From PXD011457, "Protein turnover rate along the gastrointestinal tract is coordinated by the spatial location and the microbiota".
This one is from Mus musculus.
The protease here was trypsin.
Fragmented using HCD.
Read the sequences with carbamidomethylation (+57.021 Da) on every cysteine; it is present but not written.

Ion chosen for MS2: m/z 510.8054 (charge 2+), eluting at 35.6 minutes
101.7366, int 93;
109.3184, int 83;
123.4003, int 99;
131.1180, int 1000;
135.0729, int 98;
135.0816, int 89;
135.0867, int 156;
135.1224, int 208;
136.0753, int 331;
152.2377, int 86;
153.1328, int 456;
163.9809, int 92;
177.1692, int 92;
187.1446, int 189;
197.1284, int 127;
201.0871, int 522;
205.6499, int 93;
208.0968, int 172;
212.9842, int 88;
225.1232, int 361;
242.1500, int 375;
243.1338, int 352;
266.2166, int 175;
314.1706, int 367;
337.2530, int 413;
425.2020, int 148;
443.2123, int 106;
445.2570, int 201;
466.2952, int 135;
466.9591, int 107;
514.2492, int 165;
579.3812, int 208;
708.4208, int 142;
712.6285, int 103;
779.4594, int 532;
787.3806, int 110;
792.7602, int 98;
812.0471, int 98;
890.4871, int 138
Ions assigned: 135.1224 (y1-H2O) | 153.1328 (y1) | 225.1232 (b2-NH3) | 242.1500 (b2) | 266.2166 (y2) | 314.1706 (internal-AEI) | 337.2530 (y3) | 425.2020 (b4-NH3) | 443.2123 (internal-AEIE) | 445.2570 (y8-H2O++) | 466.2952 (y4) | 579.3812 (y5) | 708.4208 (y6) | 779.4594 (y7) | 890.4871 (y8-NH3)
Proposed peptide: LQAEIEALK[Label:13C(6)] 0.99
Modified residues: a heavy SILAC label on K9
Chemical formula: C39[13C]6H79N11O15
Precursor mass error: +0.4 ppm
Intensity explained: 47%
Backbone bonds with an ion: 7 of 8
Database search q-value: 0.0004
Protein: Keratin, type II cytoskeletal 8 (Krt8, P11679)
Protein positions: 323-331
Measured neutral mass: 1019.596 Da
Order not fixed by the main ion series: L1-Q2